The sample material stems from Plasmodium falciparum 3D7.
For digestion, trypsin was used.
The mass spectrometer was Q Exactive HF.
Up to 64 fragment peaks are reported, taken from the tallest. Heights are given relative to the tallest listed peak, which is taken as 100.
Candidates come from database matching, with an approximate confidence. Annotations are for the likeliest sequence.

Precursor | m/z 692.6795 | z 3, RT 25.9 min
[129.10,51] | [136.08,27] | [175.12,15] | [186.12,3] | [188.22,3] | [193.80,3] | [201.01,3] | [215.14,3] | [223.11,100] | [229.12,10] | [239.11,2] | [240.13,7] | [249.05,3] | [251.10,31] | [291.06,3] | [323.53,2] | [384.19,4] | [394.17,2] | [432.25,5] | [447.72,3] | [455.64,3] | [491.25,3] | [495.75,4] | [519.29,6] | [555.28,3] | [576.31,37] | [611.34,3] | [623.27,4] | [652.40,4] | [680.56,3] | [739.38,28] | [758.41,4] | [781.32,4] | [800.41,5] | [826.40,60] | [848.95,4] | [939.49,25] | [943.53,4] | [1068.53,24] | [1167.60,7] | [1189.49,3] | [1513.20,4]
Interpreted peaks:
ion	m/z
y1	175.12
y4	432.25
y5	519.29
y6	576.31
y7	739.38
y8	826.40
y9	939.49
y10	1068.53
y11	1167.60
y16(2+)	848.95
b2	251.10
b5	623.27
b9-H2O(2+)	495.75
a2	223.11
int. VE	229.12
immonium Y	136.08
Sequences that fit:
  SYEKDGTKVEISYGSGTVR (0.99)
Mods: none; Chemical formula: C89H142N24O33; Calculated monoisotopic mass: 2075.0171 Da; Precursor error: -0.2 ppm; Explained intensity: 74%; Bond coverage: 12 of 18; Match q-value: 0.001; From protein: Plasmepsin IV (PMIV, Q8IM16); Residues: 186-204; Precursor neutral mass: 2075.017 Da; Stretches of unproven order: S1-Y2, K4-D5, G6-K8, G16-V18